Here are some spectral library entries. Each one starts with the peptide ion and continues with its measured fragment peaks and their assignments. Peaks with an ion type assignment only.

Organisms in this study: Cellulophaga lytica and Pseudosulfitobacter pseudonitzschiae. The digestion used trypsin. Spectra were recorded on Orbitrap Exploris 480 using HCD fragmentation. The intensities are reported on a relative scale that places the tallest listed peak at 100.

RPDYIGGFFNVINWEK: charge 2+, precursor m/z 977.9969
```text
1680.833(18) "b14+ iso1"
1679.843(12) "b14+"
1587.796(18) "y13+ iso1"
1586.799(13) "y13+"
1494.759(66) "b13+ iso1"
1493.755(61) "b13+"
1380.713(72) "b12+ iso1"
1379.717(71) "b12+"
1351.718(33) "a12+"
1266.626(70) "b11+"
1238.631(35) "a11+"
1167.558(54) "b10+"
1053.517(26) "b9+"
969.487(82) "precursor-NH3++"
968.987(22) "precursor-H2O++"
906.449(32) "b8+"
902.471(8) "y7+"
840.919(19) "b14++ iso1"
840.418(12) "b14++"
788.432(9) "y6+"
759.379(13) "b7+"
747.381(12) "b13++"
702.361(8) "b6+"
689.362(42) "y5+"
645.335(19) "b5+"
633.817(58) "b11++"
584.283(46) "b10++"
576.278(100) "y4+"
559.252(25) "y4-NH3+"
532.252(11) "b4+"
462.235(69) "y3+"
430.169(17) "internal NWE"
369.188(78) "b3+"
316.129(11) "internal WE"
301.130(18) "internal NW"
276.156(38) "y2+"
273.135(11) "internal NW-CO"
262.118(8) "internal FN"
258.145(29) "y2-H2O+"
254.161(31) "b2+"
228.133(8) "internal IN"
159.092(57) "immonium W"
147.113(36) "y1+"
130.086(16) "y1-NH3+"
129.102(18) "y1-H2O+"
120.081(14) "immonium F"
```
Posterior probability: 99%

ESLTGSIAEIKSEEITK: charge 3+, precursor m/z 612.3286
```text
1147.624(27) "y10+"
1076.583(20) "y9+"
1059.554(7) "y9-NH3+"
947.539(25) "y8+"
853.466(7) "y16++"
834.461(32) "y7+"
809.953(15) "y15++"
753.408(94) "y14++"
744.401(11) "y14-H2O++"
706.362(33) "y6+"
702.883(100) "y13++"
693.882(9) "y13-H2O++"
674.373(25) "y12++"
630.855(18) "y11++"
574.316(24) "y10++"
490.290(7) "y4+"
474.279(11) "y8++"
413.203(27) "b4-H2O+"
361.244(6) "y3+"
312.155(14) "b3-H2O+"
248.161(23) "y2+"
246.107(8) "internal TGS"
217.082(16) "b2+"
215.139(10) "internal LT"
201.124(7) "internal SL"
199.072(22) "b2-H2O+"
189.087(16) "a2+"
187.144(7) "internal LT-CO"
173.129(14) "internal SL-CO"
159.077(6) "internal TG"
147.113(47) "y1+"
130.086(19) "y1-NH3+"
129.102(57) "y1-H2O+"
102.055(13) "a1+"
```
Posterior probability: 99%